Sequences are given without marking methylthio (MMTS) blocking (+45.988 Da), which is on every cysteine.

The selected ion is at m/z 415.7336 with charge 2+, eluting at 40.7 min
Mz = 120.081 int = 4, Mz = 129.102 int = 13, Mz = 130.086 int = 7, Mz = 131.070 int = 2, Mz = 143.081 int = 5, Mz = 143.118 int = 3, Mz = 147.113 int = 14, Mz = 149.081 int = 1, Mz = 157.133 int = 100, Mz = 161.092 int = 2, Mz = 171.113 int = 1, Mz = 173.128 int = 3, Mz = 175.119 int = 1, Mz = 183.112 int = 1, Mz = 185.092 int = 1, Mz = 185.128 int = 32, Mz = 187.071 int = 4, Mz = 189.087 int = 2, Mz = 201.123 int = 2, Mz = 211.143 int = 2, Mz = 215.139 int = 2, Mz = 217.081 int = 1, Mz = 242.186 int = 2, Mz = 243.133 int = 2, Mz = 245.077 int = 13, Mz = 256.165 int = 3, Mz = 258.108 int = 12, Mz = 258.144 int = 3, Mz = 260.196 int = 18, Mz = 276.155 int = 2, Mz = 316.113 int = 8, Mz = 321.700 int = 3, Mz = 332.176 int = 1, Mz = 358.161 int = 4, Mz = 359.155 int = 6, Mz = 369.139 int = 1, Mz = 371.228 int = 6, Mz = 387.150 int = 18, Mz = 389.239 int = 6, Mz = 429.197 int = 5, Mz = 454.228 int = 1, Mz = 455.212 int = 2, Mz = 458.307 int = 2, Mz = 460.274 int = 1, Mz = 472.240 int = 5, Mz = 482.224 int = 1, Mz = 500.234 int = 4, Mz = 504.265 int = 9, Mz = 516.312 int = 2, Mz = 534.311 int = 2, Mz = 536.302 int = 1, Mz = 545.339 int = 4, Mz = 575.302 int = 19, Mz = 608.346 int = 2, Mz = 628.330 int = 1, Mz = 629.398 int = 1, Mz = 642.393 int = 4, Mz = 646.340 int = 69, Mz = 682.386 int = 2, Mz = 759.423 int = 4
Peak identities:
ion	m/z
y1 +K	147.113
y2 +L	260.196
y3 +E	389.239
y4 +D	504.265
y5 +A	575.302
y6 +A	646.340
y7 +L	759.423
b2 +AL	185.128
b3 +A	256.165
y1-18	129.102
y1-17	130.086
y2-18	242.186
y3-18	371.228
y6-18	628.330
a2	157.133
internal-AA	143.081
internal-AD	187.071
internal-EL-28	215.139
internal-DE-28	217.081
internal-EL	243.133
internal-DE	245.077
internal-AAD	258.108
internal-ADE	316.113
internal-DEL	358.161
internal-AADE	387.150
internal-ADEL	429.197
Interpretation: ALAADELK
Posterior probability: 99%
Chemical formula: C36H63N9O13 | Calculated monoisotopic mass: 829.4545 Da | Mass error: -2.3 ppm | Intensity explained: 83% | Cleavages seen: 7 of 7 | From protein: C2H2-type domain-containing protein (AXG93_2294s1380, A0A176WEI8) | Residues: 680-687 | Species: Marchantia polymorpha | Order not fixed by the main ion series: none

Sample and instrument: Organism: Marchantia polymorpha. Proteins were cut into peptides with trypsin. These are HCD spectra acquired on Orbitrap Exploris 480.